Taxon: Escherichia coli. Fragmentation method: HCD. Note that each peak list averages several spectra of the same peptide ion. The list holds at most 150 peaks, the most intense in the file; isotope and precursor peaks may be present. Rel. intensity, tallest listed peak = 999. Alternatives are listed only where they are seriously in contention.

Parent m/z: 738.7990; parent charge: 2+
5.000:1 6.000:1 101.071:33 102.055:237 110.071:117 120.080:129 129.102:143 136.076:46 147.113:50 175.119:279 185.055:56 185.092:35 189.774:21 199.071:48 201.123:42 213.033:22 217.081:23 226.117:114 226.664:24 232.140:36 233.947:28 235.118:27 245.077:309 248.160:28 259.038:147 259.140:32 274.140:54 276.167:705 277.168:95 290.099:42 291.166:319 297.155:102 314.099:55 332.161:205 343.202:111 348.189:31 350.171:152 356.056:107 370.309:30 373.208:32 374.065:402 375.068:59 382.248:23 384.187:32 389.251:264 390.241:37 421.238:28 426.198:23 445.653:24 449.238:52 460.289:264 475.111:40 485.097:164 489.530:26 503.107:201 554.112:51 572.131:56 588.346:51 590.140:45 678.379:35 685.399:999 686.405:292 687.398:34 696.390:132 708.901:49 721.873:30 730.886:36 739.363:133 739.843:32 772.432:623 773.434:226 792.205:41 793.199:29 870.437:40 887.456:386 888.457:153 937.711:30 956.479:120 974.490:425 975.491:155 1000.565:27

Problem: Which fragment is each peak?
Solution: [(175.119, "y1 +R"), (276.167, "y2 +T"), (389.251, "y3 +I"), (460.289, "y4 +A"), (588.346, "y5 +Q"), (685.399, "y6 +P"), (343.202, "y6++"), (772.432, "y7 +S"), (887.456, "y8 +D"), (974.490, "y9 +S"), (259.038, "b2 +C(pyrocam)D"), (374.065, "b3 +D"), (503.107, "b4 +E"), (590.140, "b5 +S"), (792.205, "b7 +DS"), (259.140, "y2-NH3"), (870.437, "y8-NH3"), (956.479, "y9-H2O"), (356.056, "b3-H2O"), (485.097, "b4-H2O"), (572.131, "b5-H2O"), (475.111, "a4"), (185.092, "SP internal"), (199.071, "ES-H2O internal"), (217.081, "ES internal"), (226.117, "PQ internal"), (245.077, "DE internal"), (290.099, "SDS internal"), (297.155, "PQA internal"), (384.187, "SPQA internal"), (101.071, "Imm-Q"), (102.055, "Imm-E"), (277.168, "y2 isotope"), (375.068, "b3 isotope"), (686.405, "y6 isotope"), (687.398, "y6 2nd isotope"), (773.434, "y7 isotope"), (793.199, "b7 isotope"), (888.457, "y8 isotope"), (975.491, "y9 isotope")]

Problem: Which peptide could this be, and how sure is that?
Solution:
  C(pyrocam)DDESDSPQAITR | 0.99

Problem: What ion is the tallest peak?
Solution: The ion y6 accounts for m/z 685.399: the last 6 residues (PQAITR), charge 1+.

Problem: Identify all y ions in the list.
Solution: y1, y2, y3, y4, y5, y6, y7, y8 and y9.

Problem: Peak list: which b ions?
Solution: b2, b3, b4, b5 and b7.

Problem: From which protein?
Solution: Aerobic glycerol-3-phosphate dehydrogenase (glpD, P13035), residues 320 to 332.